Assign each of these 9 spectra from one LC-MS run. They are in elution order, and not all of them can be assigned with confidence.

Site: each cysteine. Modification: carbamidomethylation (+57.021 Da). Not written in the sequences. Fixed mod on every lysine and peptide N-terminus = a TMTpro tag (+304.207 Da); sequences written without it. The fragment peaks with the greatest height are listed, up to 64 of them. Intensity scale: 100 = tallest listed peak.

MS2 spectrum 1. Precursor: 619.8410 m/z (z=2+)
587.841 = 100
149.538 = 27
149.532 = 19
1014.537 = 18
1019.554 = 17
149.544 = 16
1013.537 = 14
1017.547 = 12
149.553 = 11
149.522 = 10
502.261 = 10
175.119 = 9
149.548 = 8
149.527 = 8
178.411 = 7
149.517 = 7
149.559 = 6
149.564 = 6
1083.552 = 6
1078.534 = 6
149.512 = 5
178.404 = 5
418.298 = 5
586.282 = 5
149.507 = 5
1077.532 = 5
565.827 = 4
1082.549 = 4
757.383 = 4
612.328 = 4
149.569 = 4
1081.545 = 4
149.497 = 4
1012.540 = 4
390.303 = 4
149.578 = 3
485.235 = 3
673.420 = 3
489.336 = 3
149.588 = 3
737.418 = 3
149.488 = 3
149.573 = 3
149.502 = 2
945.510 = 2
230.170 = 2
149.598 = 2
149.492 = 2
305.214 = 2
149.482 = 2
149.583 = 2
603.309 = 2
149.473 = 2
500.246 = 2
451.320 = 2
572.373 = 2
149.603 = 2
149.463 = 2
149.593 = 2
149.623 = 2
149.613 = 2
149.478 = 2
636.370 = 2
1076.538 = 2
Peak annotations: 175.119 y1; 502.261 y4; 603.309 y5; 418.298 b1; 489.336 b2; 636.370 b3; 737.418 b4; 485.235 y4-NH3; 586.282 y5-NH3; 757.383 y7-CH4SO; 572.373 b3-CH4SO; 673.420 b4-CH4SO; 390.303 a1; 587.841 p-CH4SO 2+; 305.214 tag ion
Candidate peptides:
- LAM(+15.99)TPTER, probability 75%

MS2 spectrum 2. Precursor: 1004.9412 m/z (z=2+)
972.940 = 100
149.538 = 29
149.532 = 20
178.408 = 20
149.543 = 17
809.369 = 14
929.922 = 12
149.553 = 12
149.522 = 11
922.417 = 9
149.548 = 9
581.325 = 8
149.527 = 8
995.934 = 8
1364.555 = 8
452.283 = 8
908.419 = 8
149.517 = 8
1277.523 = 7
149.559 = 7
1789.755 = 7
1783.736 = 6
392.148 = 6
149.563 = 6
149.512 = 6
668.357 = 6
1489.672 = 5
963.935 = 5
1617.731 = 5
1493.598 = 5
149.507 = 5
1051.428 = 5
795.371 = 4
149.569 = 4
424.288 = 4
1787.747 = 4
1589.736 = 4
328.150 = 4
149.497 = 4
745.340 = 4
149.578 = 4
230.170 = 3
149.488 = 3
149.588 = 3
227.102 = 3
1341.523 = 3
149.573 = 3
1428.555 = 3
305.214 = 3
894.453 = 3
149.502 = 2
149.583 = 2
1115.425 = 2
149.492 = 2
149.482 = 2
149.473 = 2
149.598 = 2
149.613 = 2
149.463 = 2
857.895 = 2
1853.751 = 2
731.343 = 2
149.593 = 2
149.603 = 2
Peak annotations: 392.148 y3; 1115.425 y10; 1341.523 y12; 1428.555 y13; 452.283 b1; 581.325 b2; 668.357 b3; 894.453 b5; 1489.672 b11; 1617.731 b12; 328.150 y3-CH4SO; 1051.428 y10-CH4SO; 1277.523 y12-CH4SO; 1364.555 y13-CH4SO; 1493.598 y14-CH4SO; 424.288 a1; 1589.736 a12; 972.940 p-CH4SO 2+; 995.934 p-H2O 2+; 305.214 tag ion
Candidate peptides:
- FESPESQASAEQPEM(+15.99) plus a sodium ion in place of a proton (+21.982 Da), site not determined, probability 40%

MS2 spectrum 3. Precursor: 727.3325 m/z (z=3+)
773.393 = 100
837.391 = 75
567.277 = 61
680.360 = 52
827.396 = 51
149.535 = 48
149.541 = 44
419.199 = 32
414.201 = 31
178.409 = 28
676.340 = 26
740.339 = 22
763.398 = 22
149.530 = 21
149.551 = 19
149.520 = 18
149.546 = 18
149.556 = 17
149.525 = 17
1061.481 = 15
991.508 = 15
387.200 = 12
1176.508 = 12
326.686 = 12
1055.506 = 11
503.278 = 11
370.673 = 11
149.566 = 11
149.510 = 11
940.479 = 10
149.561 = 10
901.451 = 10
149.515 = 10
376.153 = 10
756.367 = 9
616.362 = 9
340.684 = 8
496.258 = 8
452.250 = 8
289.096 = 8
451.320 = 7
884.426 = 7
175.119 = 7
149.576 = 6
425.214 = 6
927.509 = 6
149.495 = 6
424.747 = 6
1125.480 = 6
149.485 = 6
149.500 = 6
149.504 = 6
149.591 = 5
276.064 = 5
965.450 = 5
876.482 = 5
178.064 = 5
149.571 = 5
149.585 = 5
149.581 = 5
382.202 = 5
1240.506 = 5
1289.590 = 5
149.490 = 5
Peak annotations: 175.119 y1; 425.214 y3; 740.339 y6; 370.673 y6 2+; 837.391 y7; 419.199 y7 2+; 965.450 y8; 1125.480 y9; 1240.506 y10; 827.396 b4; 940.479 b5; 1055.506 b6; 676.340 y6-CH4SO; 773.393 y7-CH4SO; 387.200 y7-CH4SO 2+; 901.451 y8-CH4SO; 1061.481 y9-CH4SO; 1176.508 y10-CH4SO; 1289.590 y11-CH4SO
Candidate peptides:
- M(+31.99)DLMIDCQPPAM(+15.99)SYR, probability 60%
- MDLM(+31.99)IDCQPPAM(+15.99)SYR, probability 30%
Protein's organism: Homo sapiens

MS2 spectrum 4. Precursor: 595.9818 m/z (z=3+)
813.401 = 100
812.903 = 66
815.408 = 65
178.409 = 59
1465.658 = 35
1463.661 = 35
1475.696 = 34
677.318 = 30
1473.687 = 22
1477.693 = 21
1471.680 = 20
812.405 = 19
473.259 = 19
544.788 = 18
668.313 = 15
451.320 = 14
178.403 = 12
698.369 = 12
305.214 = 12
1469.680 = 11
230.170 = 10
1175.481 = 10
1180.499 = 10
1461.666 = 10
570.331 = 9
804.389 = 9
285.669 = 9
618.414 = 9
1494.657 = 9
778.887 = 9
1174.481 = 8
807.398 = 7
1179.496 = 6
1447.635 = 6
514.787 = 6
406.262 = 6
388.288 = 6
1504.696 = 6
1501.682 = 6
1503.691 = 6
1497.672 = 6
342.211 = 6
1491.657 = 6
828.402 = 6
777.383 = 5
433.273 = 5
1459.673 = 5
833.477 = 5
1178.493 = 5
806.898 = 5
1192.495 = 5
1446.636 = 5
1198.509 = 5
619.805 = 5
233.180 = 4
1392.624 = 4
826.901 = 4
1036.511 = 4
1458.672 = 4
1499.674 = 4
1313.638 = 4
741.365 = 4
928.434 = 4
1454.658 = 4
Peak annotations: -
Candidate peptides: unknown

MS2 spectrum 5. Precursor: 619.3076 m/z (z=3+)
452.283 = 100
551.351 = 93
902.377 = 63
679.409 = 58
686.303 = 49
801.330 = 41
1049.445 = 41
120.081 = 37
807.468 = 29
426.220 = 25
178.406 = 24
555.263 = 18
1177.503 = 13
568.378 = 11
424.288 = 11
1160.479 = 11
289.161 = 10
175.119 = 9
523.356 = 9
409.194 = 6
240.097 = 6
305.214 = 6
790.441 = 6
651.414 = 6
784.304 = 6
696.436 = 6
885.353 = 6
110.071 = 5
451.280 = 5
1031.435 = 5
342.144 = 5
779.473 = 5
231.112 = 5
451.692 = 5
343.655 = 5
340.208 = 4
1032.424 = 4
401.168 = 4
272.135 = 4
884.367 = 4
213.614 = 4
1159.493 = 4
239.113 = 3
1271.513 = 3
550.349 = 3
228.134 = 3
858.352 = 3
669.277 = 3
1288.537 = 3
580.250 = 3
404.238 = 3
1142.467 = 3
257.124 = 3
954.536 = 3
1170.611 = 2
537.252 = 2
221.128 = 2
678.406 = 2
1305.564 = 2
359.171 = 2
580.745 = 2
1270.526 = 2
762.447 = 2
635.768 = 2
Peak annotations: 175.119 y1; 289.161 y2; 426.220 y3; 213.614 y3 2+; 555.263 y4; 686.303 y5; 343.655 y5 2+; 801.330 y6; 401.168 y6 2+; 902.377 y7; 451.692 y7 2+; 1049.445 y8; 1177.503 y9; 1305.564 y10; 452.283 b1; 551.351 b2; 679.409 b3; 807.468 b4; 954.536 b5; 1170.611 b7; 272.135 y2-NH3; 409.194 y3-NH3; 537.252 y4-H2O; 669.277 y5-NH3; 784.304 y6-NH3; 884.367 y7-H2O; 885.353 y7-NH3; 1031.435 y8-H2O; 1032.424 y8-NH3; 1159.493 y9-H2O; 1160.479 y9-NH3; 580.250 y9-H2O 2+; 580.745 y9-NH3 2+; 1288.537 y10-NH3; 790.441 b4-NH3; 424.288 a1; 523.356 a2; 651.414 a3; 779.473 a4; 228.134 int VQ; 257.124 int QQ; 110.071 Imm-H; 120.081 Imm-F; 305.214 tag ion
Candidate peptides:
- FVQQFTDMEHNR, probability 99%
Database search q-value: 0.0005
Protein's organism: Homo sapiens

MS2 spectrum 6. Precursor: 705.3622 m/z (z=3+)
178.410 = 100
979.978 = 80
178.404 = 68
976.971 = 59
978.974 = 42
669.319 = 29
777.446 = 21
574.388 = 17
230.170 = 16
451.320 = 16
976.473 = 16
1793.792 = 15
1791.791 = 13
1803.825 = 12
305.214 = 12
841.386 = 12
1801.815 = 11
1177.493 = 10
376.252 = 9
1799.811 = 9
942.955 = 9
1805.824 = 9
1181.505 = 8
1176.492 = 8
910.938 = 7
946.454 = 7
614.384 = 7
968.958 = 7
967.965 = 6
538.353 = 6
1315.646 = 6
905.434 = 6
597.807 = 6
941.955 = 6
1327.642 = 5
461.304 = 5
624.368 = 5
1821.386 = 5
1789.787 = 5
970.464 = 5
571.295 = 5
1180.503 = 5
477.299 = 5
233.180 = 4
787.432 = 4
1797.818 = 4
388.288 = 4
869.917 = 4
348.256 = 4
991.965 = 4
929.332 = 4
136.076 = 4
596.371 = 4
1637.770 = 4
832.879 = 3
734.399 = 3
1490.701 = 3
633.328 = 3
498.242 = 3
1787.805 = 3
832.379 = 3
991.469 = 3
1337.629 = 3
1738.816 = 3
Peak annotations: 451.320 y1; 614.384 y2; 777.446 y3; 1327.642 y8; 1490.701 y9; 1637.770 y10; 1738.816 y11; 869.917 y11 2+; 376.252 b1; 477.299 b2; 624.368 b3; 787.432 b4; 1337.629 b9; 348.256 a1; 596.371 a3; 136.076 Imm-Y; 305.214 tag ion
Candidate peptides:
- ATFYGEQVDYYK with a sodium ion in place of a proton (+21.982 Da); the site is not settled, probability 40%

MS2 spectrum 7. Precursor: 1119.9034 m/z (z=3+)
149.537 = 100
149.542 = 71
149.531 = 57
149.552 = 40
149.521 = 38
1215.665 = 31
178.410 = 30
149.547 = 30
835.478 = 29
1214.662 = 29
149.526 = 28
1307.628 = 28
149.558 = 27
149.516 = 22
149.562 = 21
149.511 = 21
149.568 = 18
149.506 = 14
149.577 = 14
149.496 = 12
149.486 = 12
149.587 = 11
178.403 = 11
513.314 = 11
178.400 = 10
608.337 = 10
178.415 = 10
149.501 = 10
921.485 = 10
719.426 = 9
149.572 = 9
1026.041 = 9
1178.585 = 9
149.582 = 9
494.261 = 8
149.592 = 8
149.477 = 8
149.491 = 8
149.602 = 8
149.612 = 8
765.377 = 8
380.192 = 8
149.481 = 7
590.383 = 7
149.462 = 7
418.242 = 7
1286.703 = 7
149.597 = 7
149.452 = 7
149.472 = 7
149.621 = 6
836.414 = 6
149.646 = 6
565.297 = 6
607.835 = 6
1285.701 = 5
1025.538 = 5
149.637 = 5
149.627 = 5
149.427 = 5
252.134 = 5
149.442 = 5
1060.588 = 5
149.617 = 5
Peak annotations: 513.314 y4; 835.478 y7; 418.242 y7 2+; 1060.588 y9; 1214.662 y11; 607.835 y11 2+; 1285.701 y12; 1025.538 y20 2+; 590.383 b3; 719.426 b4; 921.485 b6; 1178.585 b8; 1307.628 b9; 608.337 y11 2+ 13C; 1026.041 y20 2+ 13C; 1215.665 y11 13C; 1286.703 y12 13C
Candidate peptides:
- SVVESDQEEPPGLEAAEAPGPQPPQPLQR with an M+1 precursor, probability 90%
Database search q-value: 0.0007
Protein's organism: Homo sapiens

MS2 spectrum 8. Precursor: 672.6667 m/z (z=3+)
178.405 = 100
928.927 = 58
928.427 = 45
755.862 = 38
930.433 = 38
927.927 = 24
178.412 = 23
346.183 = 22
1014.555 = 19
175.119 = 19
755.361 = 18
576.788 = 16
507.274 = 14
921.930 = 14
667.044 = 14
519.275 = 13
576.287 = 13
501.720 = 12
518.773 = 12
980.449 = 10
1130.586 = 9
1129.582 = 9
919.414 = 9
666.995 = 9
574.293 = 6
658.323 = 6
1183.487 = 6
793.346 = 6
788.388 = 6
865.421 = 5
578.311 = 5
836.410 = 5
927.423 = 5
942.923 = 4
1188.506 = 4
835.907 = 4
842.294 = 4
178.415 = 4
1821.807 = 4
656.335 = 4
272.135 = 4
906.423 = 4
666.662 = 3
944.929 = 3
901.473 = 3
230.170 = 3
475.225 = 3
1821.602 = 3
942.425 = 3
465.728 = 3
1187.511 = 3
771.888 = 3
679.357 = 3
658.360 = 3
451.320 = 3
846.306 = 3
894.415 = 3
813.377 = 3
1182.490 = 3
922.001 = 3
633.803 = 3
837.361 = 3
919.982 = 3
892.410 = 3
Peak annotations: 175.119 y1; 346.183 y3; 475.225 y4; 574.293 y5; 788.388 y7; 901.473 y8; 1014.555 y9; 576.287 y10 2+; 633.803 y11 2+; 755.361 y14 2+; 507.274 b2; 578.311 b3; 679.357 b4; 865.421 b6; 272.135 y2-NH3; 656.335 y6-NH3; 666.662 p-H2O 3+; 666.995 p-NH3 3+; 576.788 y10 2+ 13C
Candidate peptides:
- SDATADDLIDVVEGNR with a sodium ion in place of a proton (+21.982 Da); the site is not settled, probability 90%
Protein's organism: Homo sapiens

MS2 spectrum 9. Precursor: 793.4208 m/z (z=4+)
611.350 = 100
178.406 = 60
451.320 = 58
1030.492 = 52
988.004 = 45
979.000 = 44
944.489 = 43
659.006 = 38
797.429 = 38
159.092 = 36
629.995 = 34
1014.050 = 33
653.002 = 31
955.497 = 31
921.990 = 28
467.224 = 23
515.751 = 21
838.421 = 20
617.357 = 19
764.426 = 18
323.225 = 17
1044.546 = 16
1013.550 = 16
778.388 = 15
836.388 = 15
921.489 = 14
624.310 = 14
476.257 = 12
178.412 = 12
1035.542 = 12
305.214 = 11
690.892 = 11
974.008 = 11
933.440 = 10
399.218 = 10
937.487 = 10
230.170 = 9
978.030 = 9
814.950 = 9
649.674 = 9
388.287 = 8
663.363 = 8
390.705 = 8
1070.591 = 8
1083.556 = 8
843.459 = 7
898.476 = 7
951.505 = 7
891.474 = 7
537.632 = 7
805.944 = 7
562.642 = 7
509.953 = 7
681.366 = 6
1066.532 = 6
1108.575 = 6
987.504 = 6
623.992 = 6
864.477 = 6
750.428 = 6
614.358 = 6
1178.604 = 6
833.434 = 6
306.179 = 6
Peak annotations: 624.310 y6; 836.388 y8; 933.440 y9; 467.224 y9 2+; 1030.492 y10; 515.751 y10 2+; 838.421 b6; 951.505 b7; 921.489 b12 2+; 978.030 b13 2+; 1013.550 b14 2+; 305.214 tag ion; 921.990 b12 2+ 13C; 1014.050 b14 2+ 13C
Candidate peptides:
- SSSTGNLLDKDDLAIPPPDYGAASR with an M+2 precursor, probability 90%
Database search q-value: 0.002
Protein's organism: Homo sapiens

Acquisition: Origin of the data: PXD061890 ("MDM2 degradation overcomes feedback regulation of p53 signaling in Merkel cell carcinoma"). Organism of origin: Homo sapiens. Proteolytic enzyme: trypsin. MS instrument: Orbitrap Fusion Lumos | fragmentation: HCD.